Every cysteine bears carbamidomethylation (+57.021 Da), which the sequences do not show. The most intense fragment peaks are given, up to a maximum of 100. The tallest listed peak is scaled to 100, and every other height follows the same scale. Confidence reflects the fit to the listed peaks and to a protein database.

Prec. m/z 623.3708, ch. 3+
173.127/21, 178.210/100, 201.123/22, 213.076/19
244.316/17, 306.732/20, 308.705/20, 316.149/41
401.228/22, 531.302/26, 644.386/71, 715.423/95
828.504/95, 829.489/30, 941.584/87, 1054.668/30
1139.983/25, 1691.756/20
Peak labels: 531.302 [y3], 644.386 [y4], 715.423 [y5], 828.504 [y6], 941.584 [y7], 1054.668 [y8], 201.123 [b2], 316.149 [b3], 173.127 [a2]
Suggested sequence: LSDLVNTAILIALNK[GG]R (prob. 99%)
Molecular formula: C82H146N24O25 | Calculated mass: 1867.0891 Da | Bond coverage: 8 of 15 | Taxon: Homo sapiens | Observed mass: 1867.091 Da | Residues whose order the peaks leave open: L1-S2, L4-A8, N14-R16

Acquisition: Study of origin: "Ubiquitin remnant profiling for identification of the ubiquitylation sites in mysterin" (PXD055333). The sample was sourced from Homo sapiens. HEK293T lysates trypsin-digested; K-ε-GG ubiquitin remnant peptides enriched (PTMScan kit); EASY-nLC 1200 C18 120-min gradient; Orbitrap Fusion Lumos DDA, HCD 30%. Conditions of this sample: strain: HEK293T; material: cells; genotype: mysterin RING finger mutant (H4014N) overexpression; extract: K-ε-GG ubiquitin remnant peptide enrichment. Proteins were proteolysed with trypsin. The spectra come from Orbitrap Fusion Lumos, and fragmentation was by HCD.